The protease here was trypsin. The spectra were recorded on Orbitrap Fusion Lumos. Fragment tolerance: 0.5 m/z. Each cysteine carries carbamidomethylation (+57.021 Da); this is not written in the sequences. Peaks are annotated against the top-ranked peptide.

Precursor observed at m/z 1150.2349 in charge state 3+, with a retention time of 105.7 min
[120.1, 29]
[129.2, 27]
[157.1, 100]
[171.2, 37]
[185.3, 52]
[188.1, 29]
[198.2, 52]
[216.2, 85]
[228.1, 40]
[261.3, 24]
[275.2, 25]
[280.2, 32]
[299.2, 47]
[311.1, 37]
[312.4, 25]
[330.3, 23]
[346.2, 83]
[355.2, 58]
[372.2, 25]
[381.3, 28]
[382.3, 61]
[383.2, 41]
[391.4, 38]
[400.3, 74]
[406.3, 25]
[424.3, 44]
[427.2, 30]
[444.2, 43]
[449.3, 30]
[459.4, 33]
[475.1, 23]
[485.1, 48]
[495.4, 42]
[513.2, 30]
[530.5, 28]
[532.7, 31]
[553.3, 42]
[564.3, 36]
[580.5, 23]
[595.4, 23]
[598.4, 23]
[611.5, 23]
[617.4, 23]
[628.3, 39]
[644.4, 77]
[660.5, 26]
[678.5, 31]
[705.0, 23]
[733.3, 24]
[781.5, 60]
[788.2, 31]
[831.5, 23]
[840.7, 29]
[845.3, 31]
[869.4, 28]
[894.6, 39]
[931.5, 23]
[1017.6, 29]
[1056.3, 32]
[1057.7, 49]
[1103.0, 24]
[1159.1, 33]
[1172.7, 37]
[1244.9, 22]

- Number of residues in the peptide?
  32 residues long.

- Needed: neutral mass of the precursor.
  Using (m/z − 1.00728) × 3, the mass is 3447.683 Da.

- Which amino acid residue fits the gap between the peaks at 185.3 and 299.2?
  Subtraction gives 113.9, which matches the residue mass of asparagine (N) (114.0).

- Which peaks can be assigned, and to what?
  275.2,y3
346.2,y4
459.4,y5
530.5,y6
644.4,y7
781.5,y8
391.4,y8 2+
894.6,y9
1057.7,y10
1172.7,y11
678.5,y18 3+
1159.1,y21 2+
1244.9,y23 2+
185.3,b2
299.2,b3
400.3,b4
628.3,b6
157.1,a2
120.1,imm F

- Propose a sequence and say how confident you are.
  ALNTLDYAVGNLGNHEFNYGLDYLHNALAGAK - 0.99

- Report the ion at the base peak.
  Ion a2 is the peak at m/z 157.1: the first 2 residues (AL), charge 1+, minus CO.

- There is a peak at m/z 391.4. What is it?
  That's y8 2+ at m/z 391.4, in other words the last 8 residues (HNALAGAK), charge 2+.